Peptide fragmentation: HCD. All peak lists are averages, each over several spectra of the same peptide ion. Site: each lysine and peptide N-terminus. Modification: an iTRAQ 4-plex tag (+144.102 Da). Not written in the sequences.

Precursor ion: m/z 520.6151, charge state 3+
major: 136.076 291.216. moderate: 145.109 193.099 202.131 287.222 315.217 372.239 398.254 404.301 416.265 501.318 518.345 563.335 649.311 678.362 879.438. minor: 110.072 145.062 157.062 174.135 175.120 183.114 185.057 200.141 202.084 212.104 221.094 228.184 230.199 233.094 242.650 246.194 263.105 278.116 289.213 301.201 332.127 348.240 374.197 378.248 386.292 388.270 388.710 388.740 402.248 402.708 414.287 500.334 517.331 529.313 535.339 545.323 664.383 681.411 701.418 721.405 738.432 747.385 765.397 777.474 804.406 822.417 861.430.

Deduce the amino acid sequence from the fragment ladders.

The precursor appears at m/z 520.6151 with charge 3+; its neutral mass is 1558.823 Da.

y series, reading in from the C-terminus, initial value water plus a proton (19.018):
y1 291.216: +272.198 = K(+144.10)
y2 404.301: +113.085 = L/I
y3 518.345: +114.044 = N
y4 681.411: +163.066 = Y
y5 738.432: +57.021 = G
Step from the last y ion to MH+: 821.40 = a gap, left open

b series, N-terminal end first, starting from the mass of a proton (1.007):
b1 202.131: +201.124 = G with the terminal +144.10
b2 315.217: +113.086 = L/I
b3 416.265: +101.048 = T
b4 563.335: +147.070 = F
b5 678.362: +115.027 = D
b6 765.397: +87.035 = S
b7 822.417: +57.020 = G
b8 879.438: +57.021 = G

The peptide assignment is GITFDSGGYNLK, for which the calculated mass is 1558.823 Da. The masses do not tell L from I, so that choice is not read from the ladders.

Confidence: 99%
Labelled peaks:
* 136.076 = imm Y
* 291.216 = y1
* 404.301 = y2
* 518.345 = y3
* 398.254 = b3-H2O
* 678.362 = b5
* 501.318 = y3-NH3
* 416.265 = b3
* 315.217 = b2
* 202.131 = b1
* 193.099 = internal-GY-CO
* 145.109 = intact tag
* 879.438 = b8
* 287.222 = a2
* 563.335 = b4
* 545.323 = b4-H2O
* 278.116 = internal-YN
* 681.411 = y4
* 535.339 = a4
* 388.270 = a3
* 822.417 = b7
* 174.135 = a1
* 263.105 = internal-FD
* 738.432 = y5
* 861.430 = b8-H2O
* 804.406 = b7-H2O
* 145.062 = internal-SG
* 664.383 = y4-NH3
* 221.094 = internal-GY
* 500.334 = y3-H2O
* 721.405 = y5-NH3
* 765.397 = b6
* 202.084 = internal-SGG
* 747.385 = b6-H2O
* 386.292 = y2-H2O